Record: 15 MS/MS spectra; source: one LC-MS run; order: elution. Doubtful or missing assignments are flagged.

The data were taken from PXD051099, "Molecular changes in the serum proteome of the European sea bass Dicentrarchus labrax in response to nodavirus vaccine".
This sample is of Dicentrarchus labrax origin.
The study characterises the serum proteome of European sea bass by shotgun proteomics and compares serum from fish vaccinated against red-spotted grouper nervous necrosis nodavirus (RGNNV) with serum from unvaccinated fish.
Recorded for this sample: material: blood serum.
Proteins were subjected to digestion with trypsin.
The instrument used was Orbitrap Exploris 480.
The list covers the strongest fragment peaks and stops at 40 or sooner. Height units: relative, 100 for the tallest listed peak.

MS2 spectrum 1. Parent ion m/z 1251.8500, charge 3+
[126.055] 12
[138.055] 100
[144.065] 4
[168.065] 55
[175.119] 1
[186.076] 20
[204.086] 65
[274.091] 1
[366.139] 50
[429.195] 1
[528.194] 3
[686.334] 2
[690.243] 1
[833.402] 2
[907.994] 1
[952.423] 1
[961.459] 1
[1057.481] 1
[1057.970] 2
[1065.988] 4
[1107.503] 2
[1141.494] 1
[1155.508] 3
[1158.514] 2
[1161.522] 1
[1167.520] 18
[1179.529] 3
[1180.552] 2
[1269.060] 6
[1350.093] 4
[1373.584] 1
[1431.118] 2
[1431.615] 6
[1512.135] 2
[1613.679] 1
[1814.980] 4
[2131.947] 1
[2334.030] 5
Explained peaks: y1 +R = 175.119; y8 = 952.423; b4 = 429.195; b6 +KE = 686.334; b7 +F = 833.402; b8 +Q = 961.459; b10 +SM = 1179.529; b10-H2O = 1161.522; oxonium HexNAc fragment = 138.055; oxonium HexNAc fragment = 144.065; oxonium HexNAc-2H2O = 168.065; oxonium HexNAc-H2O = 186.076; oxonium HexNAc = 204.086; oxonium HexHexNAc = 366.139; oxonium Hex2HexNAc = 528.194; Y0++ = 1065.988; Y1++ = 1167.520; Y2++ = 1269.060; Y3++ = 1350.093; Y4++ = 1431.118; Y5++ = 1512.135; Y1 = 2334.030; Y4++ 13C = 1431.615
Peptide call: AVEEKEFQSMPN[Glycan:HexNAc4Hex5]C[Carbamidomethyl]TSAFR, probability 0.90
PTMs: an N-glycan of composition HexNAc4Hex5 on N12 and carbamidomethylation on C13 | Matched intensity: 91% | Observed mass: 3752.528 Da

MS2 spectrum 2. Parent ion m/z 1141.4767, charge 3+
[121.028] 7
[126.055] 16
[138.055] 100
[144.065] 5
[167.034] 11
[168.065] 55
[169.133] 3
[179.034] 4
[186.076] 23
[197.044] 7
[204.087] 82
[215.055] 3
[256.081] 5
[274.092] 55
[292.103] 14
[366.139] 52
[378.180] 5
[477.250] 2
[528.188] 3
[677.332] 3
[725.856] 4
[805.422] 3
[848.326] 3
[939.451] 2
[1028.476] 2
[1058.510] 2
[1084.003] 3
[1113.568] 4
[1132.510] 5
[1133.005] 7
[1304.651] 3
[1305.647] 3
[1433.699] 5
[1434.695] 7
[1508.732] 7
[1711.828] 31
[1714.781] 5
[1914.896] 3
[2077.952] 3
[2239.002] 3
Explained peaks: nothing assigned
Peptide call: unidentified
Observed mass: 3421.408 Da

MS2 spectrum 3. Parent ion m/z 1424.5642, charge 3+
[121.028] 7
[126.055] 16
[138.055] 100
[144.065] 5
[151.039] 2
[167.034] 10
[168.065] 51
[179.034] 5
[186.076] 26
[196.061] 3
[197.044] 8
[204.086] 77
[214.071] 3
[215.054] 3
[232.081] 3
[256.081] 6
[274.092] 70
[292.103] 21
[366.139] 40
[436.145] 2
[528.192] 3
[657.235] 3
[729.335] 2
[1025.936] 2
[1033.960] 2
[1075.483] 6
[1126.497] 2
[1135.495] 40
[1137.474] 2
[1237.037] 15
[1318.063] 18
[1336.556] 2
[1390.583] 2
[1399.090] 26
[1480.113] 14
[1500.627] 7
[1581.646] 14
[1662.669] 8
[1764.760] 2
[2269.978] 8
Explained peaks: nothing assigned
Peptide call: no reliable match
Observed mass: 4270.671 Da

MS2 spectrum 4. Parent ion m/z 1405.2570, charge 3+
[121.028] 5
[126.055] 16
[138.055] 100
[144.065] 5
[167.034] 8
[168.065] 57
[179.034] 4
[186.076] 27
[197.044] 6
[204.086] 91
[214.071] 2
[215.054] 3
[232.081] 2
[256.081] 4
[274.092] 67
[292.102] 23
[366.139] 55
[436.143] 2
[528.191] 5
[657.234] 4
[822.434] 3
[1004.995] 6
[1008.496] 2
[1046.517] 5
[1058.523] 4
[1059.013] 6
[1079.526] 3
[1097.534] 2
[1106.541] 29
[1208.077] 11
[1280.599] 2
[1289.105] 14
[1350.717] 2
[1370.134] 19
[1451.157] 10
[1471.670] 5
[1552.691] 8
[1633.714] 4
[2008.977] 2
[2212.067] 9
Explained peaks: nothing assigned
Peptide call: no peptide assigned
Observed mass: 4212.749 Da

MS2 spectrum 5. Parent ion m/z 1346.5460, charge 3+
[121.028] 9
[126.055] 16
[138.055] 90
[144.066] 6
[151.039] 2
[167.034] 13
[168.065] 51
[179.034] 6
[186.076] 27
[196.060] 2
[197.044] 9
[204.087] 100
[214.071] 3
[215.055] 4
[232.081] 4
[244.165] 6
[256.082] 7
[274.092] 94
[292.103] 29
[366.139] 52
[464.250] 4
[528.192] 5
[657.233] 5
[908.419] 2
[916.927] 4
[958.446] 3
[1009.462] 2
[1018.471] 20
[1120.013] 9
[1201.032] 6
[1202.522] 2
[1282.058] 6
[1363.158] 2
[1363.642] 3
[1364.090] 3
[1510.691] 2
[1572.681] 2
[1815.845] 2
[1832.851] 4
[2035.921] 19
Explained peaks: nothing assigned
Peptide call: no reliable match
Observed mass: 4036.616 Da

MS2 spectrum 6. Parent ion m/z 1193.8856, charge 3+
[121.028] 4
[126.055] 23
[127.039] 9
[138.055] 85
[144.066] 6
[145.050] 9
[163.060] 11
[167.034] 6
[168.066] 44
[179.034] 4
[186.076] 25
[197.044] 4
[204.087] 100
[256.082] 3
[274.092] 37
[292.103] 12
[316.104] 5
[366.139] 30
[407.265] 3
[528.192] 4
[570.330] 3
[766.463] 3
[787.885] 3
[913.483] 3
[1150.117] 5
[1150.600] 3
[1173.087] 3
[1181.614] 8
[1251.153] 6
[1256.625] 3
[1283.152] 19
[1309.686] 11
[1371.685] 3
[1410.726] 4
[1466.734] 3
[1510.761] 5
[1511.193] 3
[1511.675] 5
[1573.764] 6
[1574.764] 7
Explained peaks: y3 +LFK = 407.265; y4 +Y = 570.330; y7 +M[Oxidation]PV = 913.483; y11 = 1309.686; y12 +T = 1410.726; b10 = 1150.600; oxonium HexNAc fragment = 138.055; oxonium HexNAc fragment = 144.066; oxonium HexNAc-2H2O = 168.066; oxonium HexNAc-H2O = 186.076; oxonium HexNAc = 204.087; oxonium HexHexNAc = 366.139; oxonium Hex2HexNAc = 528.192; Y0++ = 1181.614; Y1++ = 1283.152
Peptide call: VKAVYYNNTPIADM[Oxidation]PVYLFK with an N-glycan of about 1216 Da, composition not settled, taking the precursor as the M+1 isotope peak, probability 0.90
Observed mass: 3578.635 Da

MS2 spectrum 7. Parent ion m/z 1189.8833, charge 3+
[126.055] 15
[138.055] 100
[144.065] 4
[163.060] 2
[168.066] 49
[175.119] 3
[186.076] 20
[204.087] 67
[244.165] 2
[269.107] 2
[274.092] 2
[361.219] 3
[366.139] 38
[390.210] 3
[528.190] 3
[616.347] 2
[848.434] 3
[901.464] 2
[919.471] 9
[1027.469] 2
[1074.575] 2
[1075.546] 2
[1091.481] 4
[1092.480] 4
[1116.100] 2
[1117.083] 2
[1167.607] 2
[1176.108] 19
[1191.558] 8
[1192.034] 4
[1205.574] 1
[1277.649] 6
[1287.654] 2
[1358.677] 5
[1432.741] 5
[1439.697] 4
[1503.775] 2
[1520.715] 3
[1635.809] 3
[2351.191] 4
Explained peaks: y1 +R = 175.119; y3 +SV = 361.219; b5 = 616.347; b7 +TM = 848.434; b8 +A = 919.471; b8-H2O = 901.464; oxonium HexNAc fragment = 138.055; oxonium HexNAc fragment = 144.065; oxonium HexNAc-2H2O = 168.066; oxonium HexNAc-H2O = 186.076; oxonium HexNAc = 204.087; oxonium HexHexNAc = 366.139; oxonium Hex2HexNAc = 528.190; Y0++ = 1074.575; Y1++ = 1176.108; Y2++ = 1277.649; Y3++ = 1358.677; Y4++ = 1439.697; Y5++ = 1520.715; Y1 = 2351.191
Peptide call: KTLSWTMAPSALGVMN[Glycan:HexNAc3Hex5]VSVR, probability 0.90
PTMs: an N-glycan of composition HexNAc3Hex5 on N16 | Matched intensity: 84% | Observed mass: 3566.628 Da

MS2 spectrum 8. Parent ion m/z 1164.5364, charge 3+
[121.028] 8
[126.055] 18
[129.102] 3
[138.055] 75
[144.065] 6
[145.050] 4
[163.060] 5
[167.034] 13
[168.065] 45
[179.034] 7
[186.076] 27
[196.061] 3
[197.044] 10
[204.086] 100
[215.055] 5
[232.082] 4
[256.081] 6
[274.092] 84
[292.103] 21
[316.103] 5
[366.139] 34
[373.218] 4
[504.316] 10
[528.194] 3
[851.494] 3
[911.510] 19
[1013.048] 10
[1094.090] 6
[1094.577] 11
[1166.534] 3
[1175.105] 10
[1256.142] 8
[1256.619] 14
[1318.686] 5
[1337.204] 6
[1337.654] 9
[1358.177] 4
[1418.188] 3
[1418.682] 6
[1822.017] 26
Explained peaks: nothing assigned
Peptide call: unidentified
Observed mass: 3490.587 Da

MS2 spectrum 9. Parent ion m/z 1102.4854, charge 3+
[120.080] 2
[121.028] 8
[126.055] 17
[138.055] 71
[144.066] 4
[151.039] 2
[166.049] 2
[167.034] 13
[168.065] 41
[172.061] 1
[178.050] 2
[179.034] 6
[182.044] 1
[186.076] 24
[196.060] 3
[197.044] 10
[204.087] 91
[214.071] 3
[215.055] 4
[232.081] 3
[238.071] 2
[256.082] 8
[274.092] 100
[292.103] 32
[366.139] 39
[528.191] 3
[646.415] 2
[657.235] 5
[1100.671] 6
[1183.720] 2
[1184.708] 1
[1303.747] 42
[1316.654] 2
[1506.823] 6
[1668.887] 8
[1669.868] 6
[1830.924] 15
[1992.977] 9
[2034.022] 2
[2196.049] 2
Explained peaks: nothing assigned
Peptide call: unidentified
Observed mass: 3304.434 Da

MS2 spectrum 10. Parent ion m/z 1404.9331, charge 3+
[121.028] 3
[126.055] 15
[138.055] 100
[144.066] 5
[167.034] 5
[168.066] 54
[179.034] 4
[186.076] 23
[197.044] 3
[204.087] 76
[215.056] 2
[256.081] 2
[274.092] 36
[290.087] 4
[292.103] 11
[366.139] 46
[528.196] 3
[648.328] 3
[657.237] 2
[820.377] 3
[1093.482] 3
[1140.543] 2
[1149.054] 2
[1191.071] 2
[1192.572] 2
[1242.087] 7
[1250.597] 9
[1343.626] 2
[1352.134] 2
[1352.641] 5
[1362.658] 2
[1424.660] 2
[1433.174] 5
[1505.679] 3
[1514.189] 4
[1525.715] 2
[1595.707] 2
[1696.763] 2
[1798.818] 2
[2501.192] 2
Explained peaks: y5 = 648.328; y7 +GD = 820.377; y9 +SW = 1093.482; y10 +V = 1192.572; y12 +GL = 1362.658; y13 +Y = 1525.715; oxonium HexNAc fragment = 138.055; oxonium HexNAc fragment = 144.066; oxonium HexNAc-2H2O = 168.066; oxonium HexNAc-H2O = 186.076; oxonium HexNAc = 204.087; oxonium NeuAc-H2O = 274.092; oxonium NeuAc = 292.103; oxonium HexHexNAc = 366.139; oxonium Hex2HexNAc = 528.196; oxonium HexHexNAcNeuAc = 657.237; Y0++ = 1149.054; Y1++ = 1250.597; Y2++ = 1352.134; Y3++ = 1433.174; Y4++ = 1514.189; Y2++ 13C = 1352.641
Peptide call: QN[Glycan:HexNAc4Hex5NeuAc1]STDIIYGLVSWGDQC[Carbamidomethyl]GRK isolated at M+2, probability 0.90
PTMs: an N-glycan of composition HexNAc4Hex5NeuAc1 on N2 and carbamidomethylation on C17 | Matched intensity: 86% | Observed mass: 4211.777 Da (M+2 peak)

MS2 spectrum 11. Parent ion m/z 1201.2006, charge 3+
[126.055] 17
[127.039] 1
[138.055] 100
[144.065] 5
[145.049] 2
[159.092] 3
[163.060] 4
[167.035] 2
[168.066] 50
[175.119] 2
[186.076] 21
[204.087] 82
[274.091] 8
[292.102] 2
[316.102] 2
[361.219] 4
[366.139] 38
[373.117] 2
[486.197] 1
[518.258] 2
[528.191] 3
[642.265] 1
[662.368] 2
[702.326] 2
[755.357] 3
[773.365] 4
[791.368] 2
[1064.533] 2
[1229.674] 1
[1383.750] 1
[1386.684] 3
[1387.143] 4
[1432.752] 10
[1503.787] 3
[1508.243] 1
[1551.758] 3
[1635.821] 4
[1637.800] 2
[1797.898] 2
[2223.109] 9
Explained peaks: nothing assigned
Peptide call: unknown
Observed mass: 3600.580 Da

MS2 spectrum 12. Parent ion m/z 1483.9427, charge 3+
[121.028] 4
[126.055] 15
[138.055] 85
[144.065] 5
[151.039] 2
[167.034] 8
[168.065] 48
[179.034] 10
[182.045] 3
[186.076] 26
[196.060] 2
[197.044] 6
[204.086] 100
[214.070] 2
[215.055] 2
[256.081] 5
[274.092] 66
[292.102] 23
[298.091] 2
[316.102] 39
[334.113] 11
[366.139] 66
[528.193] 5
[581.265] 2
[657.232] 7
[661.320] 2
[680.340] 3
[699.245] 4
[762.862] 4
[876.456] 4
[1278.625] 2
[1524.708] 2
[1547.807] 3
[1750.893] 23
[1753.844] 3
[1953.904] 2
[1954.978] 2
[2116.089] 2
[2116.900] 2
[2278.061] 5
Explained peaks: y4 = 581.265; y5 +V = 680.340; y11++ = 661.320; y7-H2O = 876.456; oxonium HexNAc fragment = 138.055; oxonium HexNAc fragment = 144.065; oxonium HexNAc-2H2O = 168.065; oxonium HexNAc-H2O = 186.076; oxonium HexNAc = 204.086; oxonium NeuAc-H2O = 274.092; oxonium NeuAc = 292.102; oxonium HexHexNAc = 366.139; oxonium Hex2HexNAc = 528.193; oxonium HexHexNAcNeuAc = 657.232; Y0 = 1547.807; Y1 = 1750.893; Y4 = 2278.061
Peptide call: LLPDN[Glycan:HexNAc6Hex5NeuAc3]TTIVYNER, probability 0.90
PTMs: an N-glycan of composition HexNAc6Hex5NeuAc3 on N5 | Matched intensity: 78% | Source protein: Saxitoxin and tetrodotoxin-binding protein 1 (A0A8C4IPC3) | Observed mass: 4448.806 Da

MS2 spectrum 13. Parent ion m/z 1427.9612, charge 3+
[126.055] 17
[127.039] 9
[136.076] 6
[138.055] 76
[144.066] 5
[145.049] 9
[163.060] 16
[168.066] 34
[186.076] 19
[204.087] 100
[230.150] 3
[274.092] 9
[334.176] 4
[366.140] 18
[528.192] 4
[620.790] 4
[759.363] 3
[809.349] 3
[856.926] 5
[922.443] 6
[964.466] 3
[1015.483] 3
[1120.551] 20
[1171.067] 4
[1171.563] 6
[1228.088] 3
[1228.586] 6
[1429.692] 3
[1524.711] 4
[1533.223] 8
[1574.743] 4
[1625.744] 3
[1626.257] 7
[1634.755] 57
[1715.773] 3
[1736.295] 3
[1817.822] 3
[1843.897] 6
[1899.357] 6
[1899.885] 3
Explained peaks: y8 = 964.466; y10++ +FE = 620.790; y14++ = 856.926; y15 +M = 1843.897; y15++ = 922.443; y17++ +AD = 1015.483; y19++ +PI = 1120.551; y20++ +T = 1171.067; y21++ +N = 1228.088; b3 +AVY = 334.176; b7-NH3 = 809.349; oxonium HexNAc fragment = 138.055; oxonium HexNAc fragment = 144.066; oxonium HexNAc-2H2O = 168.066; oxonium HexNAc-H2O = 186.076; oxonium HexNAc = 204.087; oxonium HexHexNAc = 366.140; oxonium Hex2HexNAc = 528.192; Y0++ = 1533.223; Y1++ = 1634.755; Y2++ = 1736.295; immonium Y = 136.076; y20++ 13C = 1171.563; y21++ 13C = 1228.586
Peptide call: AVYYNNTPIADMPVYLFEGESWSSRR with an N-glycan of about 1216 Da, composition not settled, probability 0.90
Observed mass: 4280.862 Da

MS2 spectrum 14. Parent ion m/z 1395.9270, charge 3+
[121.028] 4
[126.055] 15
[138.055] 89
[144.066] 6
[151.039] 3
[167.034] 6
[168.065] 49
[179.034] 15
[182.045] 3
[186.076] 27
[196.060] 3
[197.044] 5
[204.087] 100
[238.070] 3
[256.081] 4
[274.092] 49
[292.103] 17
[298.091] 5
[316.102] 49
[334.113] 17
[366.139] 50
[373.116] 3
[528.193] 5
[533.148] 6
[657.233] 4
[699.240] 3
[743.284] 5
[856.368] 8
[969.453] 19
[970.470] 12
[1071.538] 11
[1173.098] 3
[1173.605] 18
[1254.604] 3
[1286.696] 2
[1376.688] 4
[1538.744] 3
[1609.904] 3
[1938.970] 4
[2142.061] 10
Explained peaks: b3 +C[Carbamidomethyl]PD = 373.116; b4 +C[Carbamidomethyl] = 533.148; b6 +PI = 743.284; b7 +L = 856.368; b8 +I = 969.453; oxonium HexNAc fragment = 138.055; oxonium HexNAc fragment = 144.066; oxonium HexNAc-2H2O = 168.065; oxonium HexNAc-H2O = 186.076; oxonium HexNAc = 204.087; oxonium NeuAc-H2O = 274.092; oxonium NeuAc = 292.103; oxonium HexHexNAc = 366.139; oxonium Hex2HexNAc = 528.193; oxonium HexHexNAcNeuAc = 657.233; Y1++ = 1071.538; Y0 = 1938.970; Y1 = 2142.061
Peptide call: C[Carbamidomethyl]PDC[Carbamidomethyl]PILIPLN[Glycan:HexNAc5Hex4NeuAc2]NTNGLK isolated at M+1, probability 0.90
PTMs: carbamidomethylation on C1, carbamidomethylation on C4 and an N-glycan of composition HexNAc5Hex4NeuAc2 on N11 | Matched intensity: 71% | Source protein: Cystatin fetuin-A-type domain-containing protein (ahsg1, A0A8P4FWC9) | Observed mass: 4184.759 Da (M+1 peak)

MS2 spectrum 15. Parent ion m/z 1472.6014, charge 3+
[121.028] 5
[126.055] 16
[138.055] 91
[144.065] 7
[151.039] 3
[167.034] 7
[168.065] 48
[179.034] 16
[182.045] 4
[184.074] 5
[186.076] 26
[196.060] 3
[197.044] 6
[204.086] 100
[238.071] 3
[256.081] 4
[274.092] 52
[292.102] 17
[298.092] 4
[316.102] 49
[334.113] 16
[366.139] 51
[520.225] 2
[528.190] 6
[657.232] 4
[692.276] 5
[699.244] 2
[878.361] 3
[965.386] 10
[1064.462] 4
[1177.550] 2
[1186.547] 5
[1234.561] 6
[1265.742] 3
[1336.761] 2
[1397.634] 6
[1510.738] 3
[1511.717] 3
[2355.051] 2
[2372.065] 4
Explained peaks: nothing assigned
Peptide call: no confident match
Observed mass: 4414.782 Da